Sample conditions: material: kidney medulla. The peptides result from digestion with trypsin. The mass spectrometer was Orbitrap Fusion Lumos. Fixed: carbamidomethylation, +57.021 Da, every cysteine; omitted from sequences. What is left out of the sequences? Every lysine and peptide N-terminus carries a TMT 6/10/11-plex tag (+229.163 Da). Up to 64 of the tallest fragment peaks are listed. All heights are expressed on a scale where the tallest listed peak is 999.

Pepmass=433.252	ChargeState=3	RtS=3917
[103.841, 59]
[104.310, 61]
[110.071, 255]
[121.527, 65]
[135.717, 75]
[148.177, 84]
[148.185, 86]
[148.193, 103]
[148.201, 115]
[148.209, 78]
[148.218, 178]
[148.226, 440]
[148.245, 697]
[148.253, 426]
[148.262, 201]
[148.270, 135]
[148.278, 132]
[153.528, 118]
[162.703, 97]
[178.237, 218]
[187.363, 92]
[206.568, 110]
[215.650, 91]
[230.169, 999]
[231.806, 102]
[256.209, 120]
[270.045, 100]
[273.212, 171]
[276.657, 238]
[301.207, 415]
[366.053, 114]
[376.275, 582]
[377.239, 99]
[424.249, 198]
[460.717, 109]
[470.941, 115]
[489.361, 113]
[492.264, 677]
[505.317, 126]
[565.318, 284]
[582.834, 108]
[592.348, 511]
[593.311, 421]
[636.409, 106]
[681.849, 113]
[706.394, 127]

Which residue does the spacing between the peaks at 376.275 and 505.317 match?
Peak-to-peak difference 129.042; matches glutamate (E), residue mass 129.043.

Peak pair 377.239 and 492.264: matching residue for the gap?
Taking the difference yields 115.025, in agreement with aspartate (D), residue mass 115.027.

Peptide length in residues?
Residues: 7.

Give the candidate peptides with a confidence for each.
FDTISEK [firm]

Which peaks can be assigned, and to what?
230.169 = whole tag, 376.275 = y1, 377.239 = b1, 492.264 = b2, 505.317 = y2, 565.318 = a3, 592.348 = y3, 593.311 = b3, 706.394 = b4

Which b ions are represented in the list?
b1, b2, b3 and b4.

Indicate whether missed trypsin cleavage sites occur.
Zero.

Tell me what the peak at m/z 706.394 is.
mz=706.394; ion=b4; description=the first 4 residues (FDTI), charge 1+